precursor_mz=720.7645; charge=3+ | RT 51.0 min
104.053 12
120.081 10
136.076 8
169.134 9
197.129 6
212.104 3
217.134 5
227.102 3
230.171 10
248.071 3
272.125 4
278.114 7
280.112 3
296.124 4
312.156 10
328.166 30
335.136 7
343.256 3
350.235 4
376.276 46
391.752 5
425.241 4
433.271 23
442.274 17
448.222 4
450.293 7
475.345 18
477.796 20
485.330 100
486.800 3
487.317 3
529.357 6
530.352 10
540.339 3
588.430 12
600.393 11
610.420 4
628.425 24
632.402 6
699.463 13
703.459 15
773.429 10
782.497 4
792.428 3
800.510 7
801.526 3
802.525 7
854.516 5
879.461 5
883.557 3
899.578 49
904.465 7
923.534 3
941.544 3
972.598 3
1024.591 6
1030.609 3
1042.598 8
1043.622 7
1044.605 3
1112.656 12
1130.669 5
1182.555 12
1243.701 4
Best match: (tmt)-ISGLVTTAASMPVDIVK(tmt), 0.99
PTMs: a TMT 6/10/11-plex tag on the N-terminus and a TMT 6/10/11-plex tag on K17
Error: +3.5 ppm
Matched intensity: 38%
Backbone bonds with an ion: 12 of 16
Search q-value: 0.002
From protein: Mitochondrial 2-oxoglutarate/malate carrier protein (Slc25a11, P97700)
Protein positions: 228-244
Protein's organism: Rattus norvegicus
Measured neutral mass: 2159.272 Da
Fragment ions:
| m/z | ion |
|---|---|
| 104.05 | M immonium |
| 230.17 | cleaved tag |
| 312.16 | internal PVD |
| 343.26 | b1 |
| 376.28 | y1 |
| 425.24 | internal PVDI |
| 450.29 | y6(2+) |
| 475.35 | y2 |
| 588.43 | y3 |
| 600.39 | b4 |
| 699.46 | b5 |
| 703.46 | y4 |
| 782.50 | b6-18 |
| 800.51 | b6 |
| 802.53 | y5 |
| 899.58 | y6 |
| 972.60 | b8 |
| 1112.66 | b10-18 |
| 1130.67 | b10 |
| 1243.70 | b11-18 |

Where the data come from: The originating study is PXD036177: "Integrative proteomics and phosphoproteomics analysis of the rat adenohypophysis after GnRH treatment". The sample material stems from Rattus norvegicus. Recorded for this sample: material: adenohypophysis; multiplexed conditions: negative control and GnRH (gonadorelin) treated. Protease: trypsin. Mass spectrometer: Q Exactive HF. Fragmentation method: HCD.